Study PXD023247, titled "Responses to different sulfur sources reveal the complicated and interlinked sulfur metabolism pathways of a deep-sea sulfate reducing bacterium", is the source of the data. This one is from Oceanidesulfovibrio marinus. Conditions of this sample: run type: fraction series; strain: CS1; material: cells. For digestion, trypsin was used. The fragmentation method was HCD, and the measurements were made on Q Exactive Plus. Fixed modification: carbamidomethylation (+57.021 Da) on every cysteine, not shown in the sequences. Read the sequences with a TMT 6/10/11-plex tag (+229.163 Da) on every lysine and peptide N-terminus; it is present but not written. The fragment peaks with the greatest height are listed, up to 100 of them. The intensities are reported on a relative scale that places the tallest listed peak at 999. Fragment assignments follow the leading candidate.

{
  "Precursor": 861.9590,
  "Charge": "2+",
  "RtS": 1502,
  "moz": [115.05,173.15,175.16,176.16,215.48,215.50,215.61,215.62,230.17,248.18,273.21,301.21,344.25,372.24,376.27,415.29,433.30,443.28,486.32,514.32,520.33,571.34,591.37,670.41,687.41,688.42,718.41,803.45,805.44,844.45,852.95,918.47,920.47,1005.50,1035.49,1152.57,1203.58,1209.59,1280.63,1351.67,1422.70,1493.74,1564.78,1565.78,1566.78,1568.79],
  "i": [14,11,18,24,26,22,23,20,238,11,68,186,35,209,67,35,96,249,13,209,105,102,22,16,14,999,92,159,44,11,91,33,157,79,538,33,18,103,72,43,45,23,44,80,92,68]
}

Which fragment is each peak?
376.27 y1 +K | 433.30 y2 +G | 520.33 y3 +S | 591.37 y4 +A | 688.42 y5 +P | 803.45 y6 +D | 918.47 y7 +D | 1005.50 y8 +S | 1152.57 y9 +F | 1209.59 y10 +G | 1280.63 y11 +A | 1351.67 y12 +A | 1422.70 y13 +A | 301.21 b1 +A | 372.24 b2 +A | 443.28 b3 +A | 514.32 b4 +A | 571.34 b5 +G | 718.41 b6 +F | 805.44 b7 +S | 920.47 b8 +D | 1035.49 b9 +D | 1203.58 b11 +PA | 670.41 y5-H2O | 273.21 a1 | 344.25 a2 | 415.29 a3 | 486.32 a4 | 852.95 precursor-H2O++ | 230.17 tag ion

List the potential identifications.
- AAAAGFSDDPASGK (99%)

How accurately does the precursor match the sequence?
m/z (calc) = 861.9568; error = +2.6 ppm.

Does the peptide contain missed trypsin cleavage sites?
None present.

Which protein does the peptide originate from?
M18 family aminopeptidase (E8L03_10840, A0ABX6NFK7), residues 54 to 67; number of other genes with the same peptide: 1.